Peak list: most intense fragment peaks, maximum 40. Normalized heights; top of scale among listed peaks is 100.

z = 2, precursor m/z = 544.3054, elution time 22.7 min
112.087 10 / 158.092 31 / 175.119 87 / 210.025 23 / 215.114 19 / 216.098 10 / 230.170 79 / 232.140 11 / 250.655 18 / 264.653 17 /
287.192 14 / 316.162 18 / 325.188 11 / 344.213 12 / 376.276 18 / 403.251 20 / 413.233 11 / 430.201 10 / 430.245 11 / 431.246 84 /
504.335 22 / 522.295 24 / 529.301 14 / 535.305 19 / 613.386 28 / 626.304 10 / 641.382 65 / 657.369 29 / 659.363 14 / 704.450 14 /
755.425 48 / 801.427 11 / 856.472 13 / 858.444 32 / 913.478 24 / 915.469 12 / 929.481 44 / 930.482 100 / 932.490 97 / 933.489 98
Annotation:
175.119 y1
431.246 b3
230.170 tag ion
641.382 b5
755.425 b6
158.092 y1-NH3
657.369 y6
613.386 a5
403.251 a3
535.305 p-H2O++
215.114 y2-NH3
316.162 y3-NH3
287.192 b1
856.472 b7
344.213 b2
801.427 y8
232.140 y2
325.188 int. PLN
413.233 b3-H2O
430.201 y4-NH3
112.087 imm(R-NH3)
216.098 int. NT
Suggested sequence: [TMT6plex]-GGSPLNTGR - high
Modifications: a TMT 6/10/11-plex tag on the N-terminus
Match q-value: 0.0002
Protein: Collagen alpha-3(VI) chain (Col6a3, E9PWQ3)
Location: 1507-1515
Taxon: Mus musculus
Precursor neutral mass: 1086.596 Da
Order not fixed by the main ion series: P4-L5

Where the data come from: Organisms in this study: Homo sapiens and Mus musculus. Conditions of this sample: method: TMT isobaric labelling, high pH reversed-phase fractionation, nanoLC-MS/MS DDA; fraction: fraction 7. Proteins were cut into peptides with trypsin. For these spectra the fragmentation method was HCD.